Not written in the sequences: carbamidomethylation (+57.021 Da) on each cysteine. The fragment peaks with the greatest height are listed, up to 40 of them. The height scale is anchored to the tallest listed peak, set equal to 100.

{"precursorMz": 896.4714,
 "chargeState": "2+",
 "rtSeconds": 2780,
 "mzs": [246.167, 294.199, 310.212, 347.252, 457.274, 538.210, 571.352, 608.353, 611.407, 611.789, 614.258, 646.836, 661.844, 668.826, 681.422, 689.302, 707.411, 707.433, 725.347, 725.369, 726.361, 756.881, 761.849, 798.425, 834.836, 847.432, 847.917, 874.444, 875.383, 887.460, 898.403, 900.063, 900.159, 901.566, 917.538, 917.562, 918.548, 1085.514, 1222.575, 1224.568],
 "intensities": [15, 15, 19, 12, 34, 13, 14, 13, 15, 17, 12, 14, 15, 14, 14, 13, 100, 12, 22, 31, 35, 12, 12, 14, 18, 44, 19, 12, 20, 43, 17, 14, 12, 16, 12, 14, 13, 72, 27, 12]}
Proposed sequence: VPLFLHPLNECEVPK (firm, 99%)
Mods: only the fixed ones
Elemental formula: C83H130N20O22S
Calculated monoisotopic mass: 1790.9389 Da
Precursor mass error: -6.0 ppm
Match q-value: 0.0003
Order not shown by the fragments: V1-P2, P7-L8, N9-E12, V13-K15
Fragment ions:
310.212 b3
457.274 b4
608.353 int PLFLH
611.789 y10^2
614.258 int PLNEC
707.433 b6
725.369 b12^2
798.425 y13^2
875.383 y7
887.460 p-H2O^2
917.562 b8
1085.514 y9
1222.575 y10

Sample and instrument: Sample conditions: organism: Macaca fascicularis; material: sperm. Protein cleavage by trypsin. The experiment used timsTOF Pro as its mass spectrometer.